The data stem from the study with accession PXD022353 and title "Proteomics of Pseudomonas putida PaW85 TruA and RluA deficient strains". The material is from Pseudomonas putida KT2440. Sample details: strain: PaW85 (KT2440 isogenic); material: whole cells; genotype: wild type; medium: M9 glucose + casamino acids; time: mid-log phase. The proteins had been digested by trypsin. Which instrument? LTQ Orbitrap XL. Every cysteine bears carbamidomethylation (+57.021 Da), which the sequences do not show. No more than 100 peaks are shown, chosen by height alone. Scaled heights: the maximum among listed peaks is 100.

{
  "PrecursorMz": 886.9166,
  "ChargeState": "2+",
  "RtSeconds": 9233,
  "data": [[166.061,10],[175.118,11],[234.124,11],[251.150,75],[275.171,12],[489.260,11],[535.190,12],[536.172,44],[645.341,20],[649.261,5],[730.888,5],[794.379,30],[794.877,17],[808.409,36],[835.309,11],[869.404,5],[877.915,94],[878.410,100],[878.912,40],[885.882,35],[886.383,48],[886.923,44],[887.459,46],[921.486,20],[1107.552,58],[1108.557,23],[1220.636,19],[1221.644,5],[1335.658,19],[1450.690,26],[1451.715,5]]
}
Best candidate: QGHDDLGEIYGVQWR (prob. 0.99)
Formula: C78H113N23O25 | Theoretical neutral mass: 1771.8278 Da | Share of listed intensity explained: 67% | Bonds covered: 10 of 14 | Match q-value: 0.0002 | Measured neutral mass: 1771.819 Da | Order taken from the database: Q1-G2, G7-E8, G11-V12, Q13-W14
Peak annotations: y1 = 175.118, y3 = 489.260, b5-H2O = 535.190, b5-NH3 = 536.172, y5 = 645.341, b6-NH3 = 649.261, y13++ = 794.379, y13++ M+1 = 794.877, y6 = 808.409, b8-NH3 = 835.309, precursor-H2O++ = 877.915, precursor-H2O++ M+1 = 878.410, precursor-H2O++ M+2 = 878.912, y7 = 921.486, y9 = 1107.552, y9 M+1 = 1108.557, y10 = 1220.636, y10 M+1 = 1221.644, y11 = 1335.658, y12 = 1450.690